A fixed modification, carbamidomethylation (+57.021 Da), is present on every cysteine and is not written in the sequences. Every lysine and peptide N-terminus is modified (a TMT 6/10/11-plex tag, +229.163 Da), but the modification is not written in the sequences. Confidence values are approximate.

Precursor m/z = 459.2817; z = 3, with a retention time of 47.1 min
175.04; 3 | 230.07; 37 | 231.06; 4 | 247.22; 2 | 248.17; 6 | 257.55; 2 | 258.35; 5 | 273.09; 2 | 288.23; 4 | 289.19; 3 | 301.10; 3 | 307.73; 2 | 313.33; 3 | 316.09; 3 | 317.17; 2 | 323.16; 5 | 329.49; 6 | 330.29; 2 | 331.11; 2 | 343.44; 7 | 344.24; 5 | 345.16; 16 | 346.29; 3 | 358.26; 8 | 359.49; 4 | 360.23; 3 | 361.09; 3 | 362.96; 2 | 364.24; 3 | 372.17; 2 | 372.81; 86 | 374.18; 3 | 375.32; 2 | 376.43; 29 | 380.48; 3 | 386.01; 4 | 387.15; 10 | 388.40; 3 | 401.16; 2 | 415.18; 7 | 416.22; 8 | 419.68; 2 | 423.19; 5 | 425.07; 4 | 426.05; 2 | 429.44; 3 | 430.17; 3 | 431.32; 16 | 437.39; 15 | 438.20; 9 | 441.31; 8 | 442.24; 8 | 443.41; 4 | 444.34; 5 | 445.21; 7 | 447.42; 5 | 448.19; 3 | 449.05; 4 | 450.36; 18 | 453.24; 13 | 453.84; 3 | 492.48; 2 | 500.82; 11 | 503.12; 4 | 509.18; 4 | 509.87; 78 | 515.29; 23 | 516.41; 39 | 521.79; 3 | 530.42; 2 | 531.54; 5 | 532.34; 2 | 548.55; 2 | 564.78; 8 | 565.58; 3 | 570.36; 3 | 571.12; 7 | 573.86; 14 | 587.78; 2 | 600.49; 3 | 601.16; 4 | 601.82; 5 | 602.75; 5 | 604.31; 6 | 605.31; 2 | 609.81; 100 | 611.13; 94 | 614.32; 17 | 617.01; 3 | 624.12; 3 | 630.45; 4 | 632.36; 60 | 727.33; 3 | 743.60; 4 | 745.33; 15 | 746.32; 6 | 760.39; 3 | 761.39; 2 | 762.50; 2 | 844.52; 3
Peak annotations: y1+ +K 376.43, y4++ +LVR 372.81, y5++ +E 437.39, y7++ +AS 516.41, b1+ +D 345.16, b2+ +A 416.22, b4+ +SE 632.36, b5+ +L 745.33, b6+ +V 844.52, b7++ +R 500.82, y1-H2O+ 358.26, y2-NH3+ 515.29, b4-H2O+ or y3-NH3+ 614.32, p-H2O+++ 453.24, b5+ iso1 746.32
Peptide call: DASELVRK
Estimated confidence: near certain
Modified residues: only the fixed ones | Formula: C54[13C]8H108N14[15N]2O18 | Calculated mass: 1374.8237 Da | Cleavages seen: 7 of 7 | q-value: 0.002 | Protein match: NAD(P)H oxidoreductase RTN4IP1, mitochondrial (Rtn4ip1, Q924D0) | Protein's organism: Mus musculus | Order not fixed by the main ion series: none

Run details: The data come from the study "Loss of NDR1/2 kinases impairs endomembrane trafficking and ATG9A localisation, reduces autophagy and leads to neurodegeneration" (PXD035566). The sample was prepared from Mus musculus. Sample conditions: strain: C57BL/6J background; material: hippocampus; time: postnatal day 20; extract: total proteome (phospho-enrichment flow-through), high-pH reversed-phase fraction; tmt mix: 5 control and 5 Ndr1/2 double knockout hippocampi; fraction: high-pH fraction 4. Digestion of the proteins employed trypsin. The spectra come from Orbitrap Eclipse, and fragmentation was by CID. Fragment tolerance: 0.5 m/z.